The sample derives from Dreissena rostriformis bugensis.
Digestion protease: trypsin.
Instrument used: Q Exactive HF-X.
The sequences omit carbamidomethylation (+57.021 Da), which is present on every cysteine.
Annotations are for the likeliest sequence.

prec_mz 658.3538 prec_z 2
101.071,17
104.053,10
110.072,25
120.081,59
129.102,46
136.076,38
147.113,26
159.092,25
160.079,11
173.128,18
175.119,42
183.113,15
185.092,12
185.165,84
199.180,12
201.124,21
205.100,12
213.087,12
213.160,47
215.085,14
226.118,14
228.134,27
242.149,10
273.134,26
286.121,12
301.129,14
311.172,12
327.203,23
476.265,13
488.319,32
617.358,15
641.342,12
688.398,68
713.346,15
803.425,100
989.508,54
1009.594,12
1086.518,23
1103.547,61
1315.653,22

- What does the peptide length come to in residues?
  A total of 11 residues.

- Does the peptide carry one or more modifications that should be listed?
  No, nothing to report.

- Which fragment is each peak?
  175.119 → y1
488.319 → y4
617.358 → y5
688.398 → y6
803.425 → y7
989.508 → y8
1103.547 → y9
213.160 → b2
327.203 → b3
1086.518 → y9-NH3
185.165 → a2
228.134 → internal LN
273.134 → internal NW-CO
301.129 → internal NW
159.092 → immonium W

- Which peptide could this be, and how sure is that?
  #1 VLNWDAETIVR, probability 0.99

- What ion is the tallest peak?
  For m/z 803.425, the assignment is y7: the last 7 residues (DAETIVR), charge 1+.

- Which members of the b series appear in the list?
  b2 and b3.

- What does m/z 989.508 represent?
  m/z 989.508: y8, the last 8 residues (WDAETIVR), charge 1+.

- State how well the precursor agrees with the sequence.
  The calculated m/z equals 658.3539; accordingly, the error equals -0.1 ppm.